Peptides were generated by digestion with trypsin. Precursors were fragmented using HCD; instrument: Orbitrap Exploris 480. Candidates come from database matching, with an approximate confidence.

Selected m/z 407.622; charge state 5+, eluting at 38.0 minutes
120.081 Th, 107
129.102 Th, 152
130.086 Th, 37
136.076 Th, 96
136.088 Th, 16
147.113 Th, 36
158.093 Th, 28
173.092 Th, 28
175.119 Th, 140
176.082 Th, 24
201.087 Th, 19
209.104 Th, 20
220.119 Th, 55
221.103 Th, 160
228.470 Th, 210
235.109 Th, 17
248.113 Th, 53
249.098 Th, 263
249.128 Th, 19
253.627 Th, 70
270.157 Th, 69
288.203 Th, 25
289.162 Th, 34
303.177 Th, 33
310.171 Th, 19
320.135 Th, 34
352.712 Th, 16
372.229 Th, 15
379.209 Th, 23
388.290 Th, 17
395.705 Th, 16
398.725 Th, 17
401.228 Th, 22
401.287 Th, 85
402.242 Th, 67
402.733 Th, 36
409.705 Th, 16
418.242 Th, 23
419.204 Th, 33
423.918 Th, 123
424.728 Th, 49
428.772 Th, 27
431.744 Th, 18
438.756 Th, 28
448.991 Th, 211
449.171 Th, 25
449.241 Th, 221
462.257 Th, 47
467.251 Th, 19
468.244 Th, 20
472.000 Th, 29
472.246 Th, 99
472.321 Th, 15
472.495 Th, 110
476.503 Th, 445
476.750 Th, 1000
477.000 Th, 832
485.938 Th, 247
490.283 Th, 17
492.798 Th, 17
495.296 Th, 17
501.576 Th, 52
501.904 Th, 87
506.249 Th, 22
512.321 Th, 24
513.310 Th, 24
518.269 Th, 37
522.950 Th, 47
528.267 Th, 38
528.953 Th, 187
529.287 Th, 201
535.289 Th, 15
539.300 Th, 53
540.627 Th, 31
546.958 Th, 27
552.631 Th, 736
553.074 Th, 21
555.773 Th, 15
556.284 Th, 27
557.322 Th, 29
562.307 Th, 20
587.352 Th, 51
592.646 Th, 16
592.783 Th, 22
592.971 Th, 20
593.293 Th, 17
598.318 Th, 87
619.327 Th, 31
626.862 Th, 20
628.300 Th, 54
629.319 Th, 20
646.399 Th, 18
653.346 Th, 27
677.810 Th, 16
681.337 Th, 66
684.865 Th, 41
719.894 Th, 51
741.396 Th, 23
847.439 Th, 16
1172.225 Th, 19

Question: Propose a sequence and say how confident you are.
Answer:
1) LQHAEADREQLRADLLR (confident)

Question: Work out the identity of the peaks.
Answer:
158.093 y1-NH3
175.119 y1
288.203 y2
372.229 y6 2+
379.209 b3
401.287 y3
423.918 y10 3+
428.772 y7 2+
462.257 y11 3+
485.938 y12 3+
492.798 y8 2+
528.953 y13 3+
529.287 y13 3+ M+1
552.631 y14 3+
557.322 y9 2+
587.352 y5
598.318 y15 3+
626.862 y10-NH3 2+
719.894 y12-NH3 2+

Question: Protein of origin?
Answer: Ski oncogene (SKI, P12755), residues 674 to 690.